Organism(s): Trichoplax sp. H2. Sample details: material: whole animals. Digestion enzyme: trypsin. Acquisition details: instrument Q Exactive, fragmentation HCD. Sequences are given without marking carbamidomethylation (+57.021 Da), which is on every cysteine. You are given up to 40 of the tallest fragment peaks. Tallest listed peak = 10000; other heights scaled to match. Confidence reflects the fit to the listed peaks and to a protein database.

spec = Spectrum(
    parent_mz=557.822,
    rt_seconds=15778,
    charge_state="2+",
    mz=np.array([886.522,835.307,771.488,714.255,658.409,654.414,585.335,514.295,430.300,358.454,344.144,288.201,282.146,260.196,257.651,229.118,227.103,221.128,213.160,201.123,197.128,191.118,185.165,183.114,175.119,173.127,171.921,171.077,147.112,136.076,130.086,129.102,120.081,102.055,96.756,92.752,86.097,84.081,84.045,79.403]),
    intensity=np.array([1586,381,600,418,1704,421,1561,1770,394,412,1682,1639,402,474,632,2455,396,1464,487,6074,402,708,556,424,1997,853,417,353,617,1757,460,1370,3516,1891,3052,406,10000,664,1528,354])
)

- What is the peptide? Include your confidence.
  #1 VEDIIDGLLK	99%

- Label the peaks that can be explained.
  86.10 is Imm-L/I, 201.12 is a(2), 229.12 is b(2), 102.06 is Imm-E, 658.41 is y(6), 344.14 is b(3), 886.52 is y(8), 84.05 is Imm-E-H2O, 129.10 is y(1)-H2O, 84.08 is Imm-K-NH3, 147.11 is y(1), 771.49 is y(7), 260.20 is y(2), 130.09 is y(1)-NH3, 430.30 is y(4)

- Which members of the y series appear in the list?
  y1, y2, y4, y6, y7 and y8.

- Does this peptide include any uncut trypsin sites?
  No.

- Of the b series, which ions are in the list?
  b2 and b3.